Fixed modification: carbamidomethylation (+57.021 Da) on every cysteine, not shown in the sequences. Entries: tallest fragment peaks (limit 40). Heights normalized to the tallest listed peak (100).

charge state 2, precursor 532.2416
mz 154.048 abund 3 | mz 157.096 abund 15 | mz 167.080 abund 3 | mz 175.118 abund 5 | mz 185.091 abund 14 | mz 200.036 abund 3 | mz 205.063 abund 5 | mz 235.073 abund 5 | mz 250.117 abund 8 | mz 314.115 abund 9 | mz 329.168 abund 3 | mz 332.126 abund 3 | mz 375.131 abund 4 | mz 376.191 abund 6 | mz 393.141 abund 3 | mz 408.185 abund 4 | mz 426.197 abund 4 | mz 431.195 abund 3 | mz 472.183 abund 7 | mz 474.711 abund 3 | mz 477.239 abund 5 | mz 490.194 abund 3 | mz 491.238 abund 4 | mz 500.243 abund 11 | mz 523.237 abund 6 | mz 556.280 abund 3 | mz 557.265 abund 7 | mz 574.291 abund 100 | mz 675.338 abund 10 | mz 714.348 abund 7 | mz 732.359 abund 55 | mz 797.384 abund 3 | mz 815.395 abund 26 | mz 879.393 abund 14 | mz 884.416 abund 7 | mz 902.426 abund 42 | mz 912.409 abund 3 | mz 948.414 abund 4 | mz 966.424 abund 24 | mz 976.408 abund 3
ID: PSM(ox)GTPTGGSR 0.99
Elemental formula: C41H70N14O17S
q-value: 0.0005
Species: Flavobacterium johnsoniae
Measured neutral mass: 1062.469 Da
Specificity: one end was not made by the enzyme
Residues whose order the peaks leave open: G8-S10
Fragment matches:
a2 157.096
b2-18 167.080
y1 175.118
b2 185.091
int. M(ox)G 205.063
int. SM(ox) 235.073
b3-18 314.115
y7-18^2 329.168
b3 332.126
y4 376.191
int. SM(ox)GT 393.141
b5-64 426.197
y9-18^2 431.195
b5-18 472.183
y10-18^2 474.711
y5 477.239
b5 490.194
precursor-64^2 500.243
precursor-18^2 523.237
y6-18 556.280
y6-17 557.265
y6 574.291
y7 675.338
y8-18 714.348
y8 732.359
y9-64 815.395
y9 879.393
y10-64 902.426
y10-18 948.414
y10 966.424

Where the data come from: The sample is from Flavobacterium johnsoniae UW101. Digestion of the proteins employed trypsin. Measurements were performed with Orbitrap Fusion Lumos as the instrument.